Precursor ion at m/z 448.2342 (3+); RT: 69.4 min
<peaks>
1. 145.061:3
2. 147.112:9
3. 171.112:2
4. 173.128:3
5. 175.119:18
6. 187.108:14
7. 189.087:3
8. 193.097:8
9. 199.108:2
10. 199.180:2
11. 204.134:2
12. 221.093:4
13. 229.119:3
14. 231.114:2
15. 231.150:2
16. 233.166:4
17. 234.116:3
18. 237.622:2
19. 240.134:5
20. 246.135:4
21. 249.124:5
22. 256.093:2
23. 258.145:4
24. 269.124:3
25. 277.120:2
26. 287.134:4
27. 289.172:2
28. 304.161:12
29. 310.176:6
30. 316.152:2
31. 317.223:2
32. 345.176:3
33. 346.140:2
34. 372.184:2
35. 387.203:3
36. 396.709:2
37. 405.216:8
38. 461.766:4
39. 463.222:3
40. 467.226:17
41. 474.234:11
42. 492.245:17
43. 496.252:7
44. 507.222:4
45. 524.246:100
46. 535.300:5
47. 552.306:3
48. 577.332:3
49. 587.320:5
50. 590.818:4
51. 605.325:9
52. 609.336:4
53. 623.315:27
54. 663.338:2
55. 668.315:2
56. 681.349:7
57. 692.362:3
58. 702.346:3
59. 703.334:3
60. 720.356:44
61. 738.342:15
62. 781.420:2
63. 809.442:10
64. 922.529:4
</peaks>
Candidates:
* GSEFLKEELYK [90%]
PTMs: none
Theoretical neutral mass: 1341.6816 Da
Bonds covered: 8 of 10
Taxon: Mus musculus
Order taken from the database: G1-S2, E8-L9
Fragment annotation: 809.442: y6; 147.112: y1; 681.349: y5; 310.176: y2; 535.300: y8++; 590.818: y9-H2O++; 922.529: y7; 461.766: y7++; 387.203: b7-H2O++; 145.061: b2; 552.306: y4; 663.338: y5-H2O; 396.709: y6-NH3++; 256.093: b3-H2O
Further peaks fit a co-eluting peptide: KEFSIDVGYER [z=3] - 175.119: y1; 258.145: b2; 304.161: y2; 405.216: b3; 467.226: y3; 492.245: b4; 524.246: y4; 623.315: y5; 720.356: b6; 738.342: y6

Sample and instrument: Sample origin: Mus musculus. Cleaved with trypsin. The peptide ions were fragmented by HCD; the mass spectrometer was Orbitrap Exploris 480.